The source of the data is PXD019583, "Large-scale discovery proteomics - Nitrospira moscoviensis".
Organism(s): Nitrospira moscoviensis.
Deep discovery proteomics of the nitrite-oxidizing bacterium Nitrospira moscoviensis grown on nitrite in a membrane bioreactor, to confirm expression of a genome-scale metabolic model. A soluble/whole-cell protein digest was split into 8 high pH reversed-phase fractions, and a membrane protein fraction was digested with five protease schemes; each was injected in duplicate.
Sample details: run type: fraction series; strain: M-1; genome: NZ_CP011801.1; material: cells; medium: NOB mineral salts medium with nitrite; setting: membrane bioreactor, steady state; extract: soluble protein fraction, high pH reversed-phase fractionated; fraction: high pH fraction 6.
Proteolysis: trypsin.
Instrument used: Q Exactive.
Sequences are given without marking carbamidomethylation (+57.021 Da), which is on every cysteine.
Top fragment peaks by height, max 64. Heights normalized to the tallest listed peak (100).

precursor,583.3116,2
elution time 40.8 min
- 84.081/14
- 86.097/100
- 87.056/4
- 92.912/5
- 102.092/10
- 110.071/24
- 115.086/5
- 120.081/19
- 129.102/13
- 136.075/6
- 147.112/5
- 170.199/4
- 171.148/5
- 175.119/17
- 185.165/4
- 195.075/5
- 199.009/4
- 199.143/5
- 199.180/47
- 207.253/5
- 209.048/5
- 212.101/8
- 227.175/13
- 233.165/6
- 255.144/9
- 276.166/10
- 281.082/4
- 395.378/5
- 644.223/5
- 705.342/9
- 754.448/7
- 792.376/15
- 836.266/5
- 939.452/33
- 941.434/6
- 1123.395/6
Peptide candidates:
#1 IIFSSNVETR - confident
Molecular formula: C51H84N14O17
Matched intensity: 60%
Protein: TolB protein (NITMOv2_4438, A0A0K2GJK9)
Explained peaks: 175.119 y1+, 276.166 y2+, 705.342 y6+, 792.376 y7+, 939.452 y8+, 227.175 b2+, 199.180 a2+, 86.097 L/I immonium, 87.056 N immonium, 120.081 F immonium